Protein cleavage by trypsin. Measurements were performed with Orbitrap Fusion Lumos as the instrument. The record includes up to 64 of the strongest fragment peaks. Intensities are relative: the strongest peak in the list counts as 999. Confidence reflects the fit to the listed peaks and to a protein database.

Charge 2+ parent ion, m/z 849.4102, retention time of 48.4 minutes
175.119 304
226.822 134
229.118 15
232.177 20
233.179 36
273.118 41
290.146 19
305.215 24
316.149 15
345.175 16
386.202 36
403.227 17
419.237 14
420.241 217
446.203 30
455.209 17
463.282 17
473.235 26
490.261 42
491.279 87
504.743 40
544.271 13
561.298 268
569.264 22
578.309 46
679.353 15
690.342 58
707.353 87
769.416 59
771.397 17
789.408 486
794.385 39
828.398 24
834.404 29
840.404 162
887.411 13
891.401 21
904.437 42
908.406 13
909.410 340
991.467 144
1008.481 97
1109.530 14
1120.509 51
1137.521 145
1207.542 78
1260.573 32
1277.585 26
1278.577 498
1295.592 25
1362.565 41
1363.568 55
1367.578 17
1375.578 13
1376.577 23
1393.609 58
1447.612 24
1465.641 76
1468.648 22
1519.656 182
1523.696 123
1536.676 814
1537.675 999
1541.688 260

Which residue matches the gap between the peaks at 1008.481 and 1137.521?
Gap: 129.040 | Match: glutamate (E) | Residue mass: 129.043

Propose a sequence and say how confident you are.
(tmtpro)-DASESDVEASLDR
ID confidence: 0.99
Other candidates: none found

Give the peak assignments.
175.119 y1
229.118 internal VE
273.118 y2-NH3
290.146 y2
305.215 tag ion
316.149 internal SLD
386.202 y3-NH3
403.227 y3
420.241 b1
463.282 a2
473.235 y4-NH3
490.261 y4
491.279 b2
544.271 y5-NH3
561.298 y5
578.309 b3
679.353 a4
690.342 y6
707.353 b4
771.397 y7-H2O
789.408 y7
794.385 b5
840.404 parent-H2O^2
887.411 y8-NH3
891.401 b6-H2O
904.437 y8
909.410 b6
991.467 y9
1008.481 b7
1109.530 a8
1120.509 y10
1137.521 b8
1207.542 y11
1260.573 y12-H2O
1277.585 b10-H2O
1278.577 y12
1295.592 b10
1523.696 b12

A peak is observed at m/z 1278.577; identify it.
m/z 1278.577 is y12: the last 12 residues (ASESDVEASLDR), charge 1+.

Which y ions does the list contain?
y1, y2, y3, y4, y5, y6, y7, y8, y9, y10, y11 and y12.